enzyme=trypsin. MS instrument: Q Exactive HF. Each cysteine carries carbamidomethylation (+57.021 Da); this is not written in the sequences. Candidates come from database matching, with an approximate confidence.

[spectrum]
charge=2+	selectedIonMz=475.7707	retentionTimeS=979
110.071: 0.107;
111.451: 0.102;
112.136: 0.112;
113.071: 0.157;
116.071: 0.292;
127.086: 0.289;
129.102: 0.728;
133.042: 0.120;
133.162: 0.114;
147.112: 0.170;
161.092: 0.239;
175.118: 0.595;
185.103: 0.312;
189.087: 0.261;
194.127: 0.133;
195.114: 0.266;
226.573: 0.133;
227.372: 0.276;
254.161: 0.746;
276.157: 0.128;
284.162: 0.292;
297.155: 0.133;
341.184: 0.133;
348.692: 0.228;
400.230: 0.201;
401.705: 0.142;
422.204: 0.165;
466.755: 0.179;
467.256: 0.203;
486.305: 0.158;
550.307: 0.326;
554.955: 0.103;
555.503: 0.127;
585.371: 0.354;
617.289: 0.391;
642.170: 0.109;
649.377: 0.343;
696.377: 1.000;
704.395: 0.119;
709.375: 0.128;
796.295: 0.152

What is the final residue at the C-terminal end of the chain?
K, lysine.

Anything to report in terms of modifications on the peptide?
Yes, specifically oxidation on M7.

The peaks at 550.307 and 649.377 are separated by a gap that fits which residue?
The match is valine (V): gap 99.070, residue mass 99.068.

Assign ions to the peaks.
y1-H2O = 129.102; y5-CH4SO = 585.371; y5 = 649.377; y4 = 550.307; b3-H2O = 284.162; b2 = 189.087; a2 = 161.092; prec-NH3(2+) = 467.256; y1 = 147.112; y3 = 422.204; y4-CH4SO = 486.305

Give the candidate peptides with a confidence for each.
STIVKQM(ox)K (very strong)

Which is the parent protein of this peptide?
Guanine nucleotide-binding protein G(i) subunit alpha-3 (GNAI3, P08754), residues 47 to 54; the same sequence is also encoded elsewhere (other genes: 7).

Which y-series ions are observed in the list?
y1, y3, y4 and y5.

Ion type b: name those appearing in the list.
b2.

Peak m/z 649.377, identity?
The annotation at m/z 649.377 is y5, which stands for the last 5 residues (VKQMK), charge 1+.